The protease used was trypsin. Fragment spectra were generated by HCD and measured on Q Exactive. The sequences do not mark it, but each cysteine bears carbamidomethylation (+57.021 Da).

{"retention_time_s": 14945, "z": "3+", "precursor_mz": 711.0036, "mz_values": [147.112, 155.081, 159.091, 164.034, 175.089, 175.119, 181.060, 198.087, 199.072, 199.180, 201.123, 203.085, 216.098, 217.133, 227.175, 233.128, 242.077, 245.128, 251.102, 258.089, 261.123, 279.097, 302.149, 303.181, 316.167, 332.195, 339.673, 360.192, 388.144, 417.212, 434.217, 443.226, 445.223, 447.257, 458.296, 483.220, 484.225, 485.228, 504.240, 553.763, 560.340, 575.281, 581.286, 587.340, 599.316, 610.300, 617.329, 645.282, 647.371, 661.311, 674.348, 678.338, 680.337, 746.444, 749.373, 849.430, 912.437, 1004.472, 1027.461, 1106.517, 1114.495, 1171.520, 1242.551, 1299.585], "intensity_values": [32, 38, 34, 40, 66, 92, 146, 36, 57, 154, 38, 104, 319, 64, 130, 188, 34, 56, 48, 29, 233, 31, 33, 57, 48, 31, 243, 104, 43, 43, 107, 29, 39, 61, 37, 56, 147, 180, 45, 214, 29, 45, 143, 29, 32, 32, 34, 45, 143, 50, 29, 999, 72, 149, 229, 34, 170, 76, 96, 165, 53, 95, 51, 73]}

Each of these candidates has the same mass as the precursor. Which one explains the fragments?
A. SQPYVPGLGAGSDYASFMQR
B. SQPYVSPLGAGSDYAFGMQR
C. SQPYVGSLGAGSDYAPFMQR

C, SQPYVGSLGAGSDYAPFMQR.

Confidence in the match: high, 99%
Identified fragments: 175.12 -> y1, 303.18 -> y2, 434.22 -> y3, 581.29 -> y4, 678.34 -> y5, 339.67 -> y5^2, 749.37 -> y6, 912.44 -> y7, 1027.46 -> y8, 1114.50 -> y9, 1171.52 -> y10, 1242.55 -> y11, 1299.59 -> y12, 216.10 -> b2, 575.28 -> b5, 661.31 -> y5-NH3, 198.09 -> b2-H2O, 199.07 -> b2-NH3, 201.12 -> SL internal, 217.13 -> PF-CO internal, 233.13 -> PY-CO internal, 245.13 -> PF internal, 251.10 -> DY-CO internal, 261.12 -> PY internal, 279.10 -> DY internal, 316.17 -> APF internal, 360.19 -> PYV internal, 417.21 -> PYVG internal, 617.33 -> PYVGSL internal
Likely interfering peptide: LIVEDAVNDDNSVVSLTQAK/3 at m/z 710.70, with 147.11 -> y1, 227.18 -> b2, 447.26 -> y4, 560.34 -> y5, 647.37 -> y6, 746.44 -> y7